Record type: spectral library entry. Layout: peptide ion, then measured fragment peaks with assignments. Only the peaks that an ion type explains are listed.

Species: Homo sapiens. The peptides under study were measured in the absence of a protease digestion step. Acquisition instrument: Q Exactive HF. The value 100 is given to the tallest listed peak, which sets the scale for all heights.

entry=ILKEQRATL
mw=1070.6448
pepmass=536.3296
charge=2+
(84.045 5.7) [E-H2O immonium], (84.081 74.3) [K-NH3 immonium], (86.097 100.0) [L/I immonium], (102.055 3.5) [E immonium], (132.102 16.5) [y1], (199.181 35.0) [a2], (227.176 9.9) [b2], (242.187 4.3) [int(LK)], (460.289 2.9) [y4], (484.316 2.5) [b4]
(588.347 22.1) [y5], (699.380 2.7) [y6-H2O], (717.390 53.1) [y6], (828.464 9.1) [y7-NH3], (845.485 83.9) [y7], (958.576 21.2) [y8]
$$$$
How sure: 0.99